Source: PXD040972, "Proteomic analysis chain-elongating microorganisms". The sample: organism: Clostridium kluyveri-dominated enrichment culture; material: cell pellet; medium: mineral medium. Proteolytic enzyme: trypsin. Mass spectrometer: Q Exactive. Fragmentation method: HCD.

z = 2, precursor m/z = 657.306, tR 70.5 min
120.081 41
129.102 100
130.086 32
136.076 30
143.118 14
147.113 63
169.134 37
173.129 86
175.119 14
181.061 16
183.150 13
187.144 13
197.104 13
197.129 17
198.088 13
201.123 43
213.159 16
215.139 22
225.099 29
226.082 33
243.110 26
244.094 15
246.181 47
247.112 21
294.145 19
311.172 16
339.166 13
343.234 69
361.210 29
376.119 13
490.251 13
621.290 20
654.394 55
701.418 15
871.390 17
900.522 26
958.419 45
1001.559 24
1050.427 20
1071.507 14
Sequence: QNLSSYMEDVK (99%)
PTMs: none | Formula: C55H88N14O21S | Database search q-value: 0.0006 | Residues the ladder does not order: Q1-N2, S5-Y6
Fragment matches:
120.081 41 n/a
129.102 100 y1-18
130.086 32 y1-17
136.076 30 Y immonium
143.118 14 n/a
147.113 63 y1
169.134 37 n/a
173.129 86 n/a
175.119 14 n/a
181.061 16 n/a
183.150 13 n/a
187.144 13 n/a
197.104 13 n/a
197.129 17 n/a
198.088 13 n/a
201.123 43 n/a
213.159 16 n/a
215.139 22 n/a
225.099 29 b2-18
226.082 33 b2-17
243.110 26 b2
244.094 15 n/a
246.181 47 y2
247.112 21 n/a
294.145 19 n/a
311.172 16 n/a
339.166 13 b3-17
343.234 69 n/a
361.210 29 y3
376.119 13 MED internal
490.251 13 y4
621.290 20 y5
654.394 55 n/a
701.418 15 n/a
871.390 17 y7
900.522 26 n/a
958.419 45 y8
1001.559 24 n/a
1050.427 20 b9-18
1071.507 14 y9